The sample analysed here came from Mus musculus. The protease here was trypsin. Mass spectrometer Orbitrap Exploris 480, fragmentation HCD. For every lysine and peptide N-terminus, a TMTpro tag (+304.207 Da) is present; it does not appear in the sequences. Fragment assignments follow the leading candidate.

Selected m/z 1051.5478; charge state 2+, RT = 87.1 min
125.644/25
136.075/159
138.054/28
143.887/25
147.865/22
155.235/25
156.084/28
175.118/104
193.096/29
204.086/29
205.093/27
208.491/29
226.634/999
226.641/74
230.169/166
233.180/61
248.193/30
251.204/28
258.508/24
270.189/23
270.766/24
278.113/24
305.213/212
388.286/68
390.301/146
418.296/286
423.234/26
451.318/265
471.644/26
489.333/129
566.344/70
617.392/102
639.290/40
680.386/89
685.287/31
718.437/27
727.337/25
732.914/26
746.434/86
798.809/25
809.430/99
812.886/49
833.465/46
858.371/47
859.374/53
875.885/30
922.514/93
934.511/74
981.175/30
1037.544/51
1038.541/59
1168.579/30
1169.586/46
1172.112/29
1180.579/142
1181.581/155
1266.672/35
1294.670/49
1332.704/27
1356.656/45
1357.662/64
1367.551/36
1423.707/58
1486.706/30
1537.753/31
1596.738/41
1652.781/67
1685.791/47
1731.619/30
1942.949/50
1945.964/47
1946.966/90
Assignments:
305.213,intact tag
390.301,a1
418.296,b1
451.318,y1
489.333,b2
566.344,y2
617.392,b3
680.386,y3
718.437,a4
746.434,b4
809.430,y4
833.465,b5
922.514,y5
934.511,b6
1037.544,y6
1038.541,y6 M+1
1168.579,y7
1180.579,b8
1181.581,b8 M+1
1356.656,y9
1357.662,y9 M+1
1596.738,y11-NH3
Best hit: LAQESTMDIENDK
Confidence in the match: very high, 99%
Alternatives: -
Monoisotopic mass: 2101.0858 Da
Backbone bonds with an ion: 12 of 12
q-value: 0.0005
Observed mass: 2101.081 Da